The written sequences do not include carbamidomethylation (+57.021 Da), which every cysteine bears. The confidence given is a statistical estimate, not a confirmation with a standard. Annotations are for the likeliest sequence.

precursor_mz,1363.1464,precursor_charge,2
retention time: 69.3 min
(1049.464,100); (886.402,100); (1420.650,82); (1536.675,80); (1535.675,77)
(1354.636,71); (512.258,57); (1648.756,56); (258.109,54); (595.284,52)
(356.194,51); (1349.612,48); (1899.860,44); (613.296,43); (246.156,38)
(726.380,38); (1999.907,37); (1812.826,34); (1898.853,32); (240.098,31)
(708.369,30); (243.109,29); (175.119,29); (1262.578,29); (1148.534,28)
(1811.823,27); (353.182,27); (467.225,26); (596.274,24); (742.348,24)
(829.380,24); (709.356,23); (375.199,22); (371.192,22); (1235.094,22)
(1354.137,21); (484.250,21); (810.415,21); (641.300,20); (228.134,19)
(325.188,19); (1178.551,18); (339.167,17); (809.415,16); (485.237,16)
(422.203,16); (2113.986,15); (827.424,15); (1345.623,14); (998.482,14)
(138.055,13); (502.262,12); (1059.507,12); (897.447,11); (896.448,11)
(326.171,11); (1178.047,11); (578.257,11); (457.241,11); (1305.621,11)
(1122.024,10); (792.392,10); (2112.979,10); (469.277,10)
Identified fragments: 175.119 (y(1)) | 246.156 (y(2)) | 375.199 (y(3)) | 512.258 (y(4)) | 641.300 (y(5)) | 742.348 (y(6)) | 829.380 (y(7)) | 886.402 (y(8)) | 1049.464 (y(9)) | 1148.534 (y(10)) | 1262.578 (y(11)) | 1349.612 (y(12)) | 1420.650 (y(13)) | 1535.675 (y(14)) | 1648.756 (y(15)) | 1811.823 (y(16)) | 1898.853 (y(17)) | 1999.907 (y(18)) | 2112.979 (y(19)) | 1178.047 (y(21)++) | 258.109 (b(2)) | 371.192 (b(3)) | 485.237 (b(4)) | 613.296 (b(5)) | 726.380 (b(6)) | 827.424 (b(7)) | 240.098 (b(2)-H2O) | 353.182 (b(3)-H2O) | 467.225 (b(4)-H2O) | 595.284 (b(5)-H2O) | 596.274 (b(5)-NH3) | 708.369 (b(6)-H2O) | 709.356 (b(6)-NH3) | 809.415 (b(7)-H2O) | 896.448 (b(8)-H2O) | 1059.507 (b(9)-H2O) | 457.241 (a(4)) | 1354.137 (precursor-H2O++) | 1354.636 (precursor-NH3++) | 228.134 (IN internal) | 243.109 (NQ internal) | 356.194 (QIN internal) | 469.277 (INQL internal) | 484.250 (QINQ internal) | 897.447 (b(8)-H2O 13C) | 1178.551 (y(21)++ 13C) | 1536.675 (y(14) 13C) | 1812.826 (y(16) 13C) | 1899.860 (y(17) 13C) | 2113.986 (y(19) 13C)
Matches:
* EQINQLTSYIDASNVYGSTEHEAR: 90%
PTMs: none; Theoretical neutral mass: 2724.2627 Da; Error: +5.7 ppm; Bond coverage: 22 of 23; Taxon: Homo sapiens; Measured neutral mass: 2724.278 Da; Order not shown by the fragments: E1-Q2

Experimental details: The sample originates from Homo sapiens. Conditions of this sample: material: kidney tissue; method: LC-MS/MS, Q Exactive HF. The sample was digested using trypsin. The method of fragmentation was HCD.